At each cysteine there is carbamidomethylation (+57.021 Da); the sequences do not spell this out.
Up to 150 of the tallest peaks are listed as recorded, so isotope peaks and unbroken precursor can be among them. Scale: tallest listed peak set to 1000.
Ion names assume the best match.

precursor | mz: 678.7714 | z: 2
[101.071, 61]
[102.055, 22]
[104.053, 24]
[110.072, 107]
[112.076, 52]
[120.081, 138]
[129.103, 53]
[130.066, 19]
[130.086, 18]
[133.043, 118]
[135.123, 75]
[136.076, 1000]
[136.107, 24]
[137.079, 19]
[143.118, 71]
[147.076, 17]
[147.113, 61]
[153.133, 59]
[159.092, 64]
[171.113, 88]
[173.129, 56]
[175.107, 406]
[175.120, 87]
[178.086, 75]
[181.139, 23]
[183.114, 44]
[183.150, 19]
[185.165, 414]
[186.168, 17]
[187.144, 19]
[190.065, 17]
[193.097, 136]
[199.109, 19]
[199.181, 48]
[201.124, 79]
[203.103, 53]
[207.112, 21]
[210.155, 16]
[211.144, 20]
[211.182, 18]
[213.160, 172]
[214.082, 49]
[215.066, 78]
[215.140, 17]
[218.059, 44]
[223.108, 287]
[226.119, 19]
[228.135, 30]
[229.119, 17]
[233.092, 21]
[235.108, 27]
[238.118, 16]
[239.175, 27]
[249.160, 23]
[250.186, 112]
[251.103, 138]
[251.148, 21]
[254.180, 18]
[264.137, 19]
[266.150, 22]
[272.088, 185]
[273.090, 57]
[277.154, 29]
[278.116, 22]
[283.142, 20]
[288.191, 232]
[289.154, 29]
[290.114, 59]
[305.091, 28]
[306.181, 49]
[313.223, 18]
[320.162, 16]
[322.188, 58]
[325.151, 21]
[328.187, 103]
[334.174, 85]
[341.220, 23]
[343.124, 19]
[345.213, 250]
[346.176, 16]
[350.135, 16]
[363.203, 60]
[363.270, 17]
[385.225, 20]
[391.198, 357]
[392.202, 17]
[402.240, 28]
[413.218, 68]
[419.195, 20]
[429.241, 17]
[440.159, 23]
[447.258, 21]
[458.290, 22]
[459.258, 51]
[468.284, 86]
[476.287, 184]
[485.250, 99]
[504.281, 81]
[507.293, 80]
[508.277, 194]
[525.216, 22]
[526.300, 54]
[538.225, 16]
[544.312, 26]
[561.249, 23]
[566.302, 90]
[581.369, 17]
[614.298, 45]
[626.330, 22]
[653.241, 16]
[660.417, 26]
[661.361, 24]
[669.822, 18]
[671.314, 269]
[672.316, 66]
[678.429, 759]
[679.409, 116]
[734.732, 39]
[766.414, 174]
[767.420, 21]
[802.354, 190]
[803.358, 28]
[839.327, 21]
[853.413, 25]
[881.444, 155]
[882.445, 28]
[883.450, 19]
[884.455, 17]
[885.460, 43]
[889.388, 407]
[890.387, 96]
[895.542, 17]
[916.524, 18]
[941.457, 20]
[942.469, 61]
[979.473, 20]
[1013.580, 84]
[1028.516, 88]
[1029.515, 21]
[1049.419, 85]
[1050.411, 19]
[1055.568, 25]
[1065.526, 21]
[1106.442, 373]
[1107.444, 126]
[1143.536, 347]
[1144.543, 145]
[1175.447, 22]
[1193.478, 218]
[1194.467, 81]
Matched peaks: y1+ 175.120, y2+ 322.188, y3+ 485.250, y4+ 614.298, y5+ 671.314, y6+ 802.354, y7+ 889.388, y8+ 1049.419, y8++ 525.216, y9+ 1106.442, y10+ 1193.478, b2+ 251.103, y10-H2O+ 1175.447, b2-H2O+ 233.092, b3-H2O+ 290.114, a2+ 223.108, internal-SGC 305.091, internal-GEY 350.135, imm E 102.055, imm M 104.053, imm F 120.081, imm C(cam) 133.043, imm Y 136.076, imm Y isotope 137.079, y5+ isotope 672.316, y6+ isotope 803.358, y7+ isotope 890.387, y9+ isotope 1107.444
Putative peptide: YSGCSMGEYFR
ID confidence: 99%
Molecular formula: C58H81N15O19S2 | Precursor error: +0.6 ppm | Share of listed intensity explained: 33% | Bonds covered: 10 of 10 | Protein match: ATP synthase F(1) complex subunit alpha, mitochondrial (ATP5F1A, P25705) | Organism: Homo sapiens | Stretches of unproven order: none

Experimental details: The origin of the sample is Homo sapiens. Sample conditions: run type: fraction series; material: primary fibroblasts, quiescent; genotype: mixed 1:1: Atg5 knockout and wild type with vector; method: SILAC 13C6 Arg/Lys heavy (wild type) vs light (Atg5-/-), high-pH fractionation, Q Exactive; silac mix: heavy wild type plus vector, light Atg5-/-; fraction: fraction 4. Ions fragmented via HCD.